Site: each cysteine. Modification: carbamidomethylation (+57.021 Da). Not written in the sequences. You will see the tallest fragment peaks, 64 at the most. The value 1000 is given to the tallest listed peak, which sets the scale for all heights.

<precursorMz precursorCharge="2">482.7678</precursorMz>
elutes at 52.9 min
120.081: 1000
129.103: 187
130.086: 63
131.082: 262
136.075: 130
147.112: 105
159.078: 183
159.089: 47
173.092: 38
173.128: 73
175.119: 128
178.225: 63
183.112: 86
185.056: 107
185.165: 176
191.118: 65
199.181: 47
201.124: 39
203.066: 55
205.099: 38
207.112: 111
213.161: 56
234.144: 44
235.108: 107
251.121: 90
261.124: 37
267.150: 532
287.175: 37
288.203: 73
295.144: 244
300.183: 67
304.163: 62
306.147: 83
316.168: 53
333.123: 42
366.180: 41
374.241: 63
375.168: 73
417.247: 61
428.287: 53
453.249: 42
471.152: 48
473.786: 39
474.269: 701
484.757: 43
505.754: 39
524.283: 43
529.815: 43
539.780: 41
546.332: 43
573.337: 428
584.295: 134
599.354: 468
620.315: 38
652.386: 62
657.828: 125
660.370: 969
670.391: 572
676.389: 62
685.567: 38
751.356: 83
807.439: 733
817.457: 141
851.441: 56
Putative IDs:
1) FFAPQNLK 95%
Modifications: none | Calculated monoisotopic mass: 963.5178 Da | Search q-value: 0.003 | Peptide ends: one end was not made by the enzyme | Order not shown by the fragments: P4-Q5, N6-L7
What each peak is:
120.081: 1000 "imm F"
129.103: 187 "y1-H2O"
130.086: 63 "y1-NH3"
131.082: 262 "n/a"
136.075: 130 "n/a"
147.112: 105 "y1"
159.078: 183 "n/a"
159.089: 47 "n/a"
173.092: 38 "n/a"
173.128: 73 "n/a"
175.119: 128 "n/a"
178.225: 63 "n/a"
183.112: 86 "n/a"
185.056: 107 "n/a"
185.165: 176 "n/a"
191.118: 65 "n/a"
199.181: 47 "n/a"
201.124: 39 "n/a"
203.066: 55 "n/a"
205.099: 38 "n/a"
207.112: 111 "n/a"
213.161: 56 "n/a"
234.144: 44 "n/a"
235.108: 107 "n/a"
251.121: 90 "n/a"
261.124: 37 "n/a"
267.150: 532 "a2"
287.175: 37 "n/a"
288.203: 73 "n/a"
295.144: 244 "b2"
300.183: 67 "y5 2+"
304.163: 62 "n/a"
306.147: 83 "n/a"
316.168: 53 "internal-FAP"
333.123: 42 "n/a"
366.180: 41 "b3"
374.241: 63 "y3"
375.168: 73 "n/a"
417.247: 61 "n/a"
428.287: 53 "n/a"
453.249: 42 "internal-PQNL"
471.152: 48 "n/a"
473.786: 39 "n/a"
474.269: 701 "n/a"
484.757: 43 "n/a"
505.754: 39 "n/a"
524.283: 43 "n/a"
529.815: 43 "n/a"
539.780: 41 "n/a"
546.332: 43 "n/a"
573.337: 428 "n/a"
584.295: 134 "n/a"
599.354: 468 "y5"
620.315: 38 "n/a"
652.386: 62 "n/a"
657.828: 125 "n/a"
660.370: 969 "n/a"
670.391: 572 "y6"
676.389: 62 "n/a"
685.567: 38 "n/a"
751.356: 83 "n/a"
807.439: 733 "n/a"
817.457: 141 "y7"
851.441: 56 "n/a"

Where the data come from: The digesting enzyme was trypsin. These are HCD spectra acquired on Orbitrap Fusion Lumos.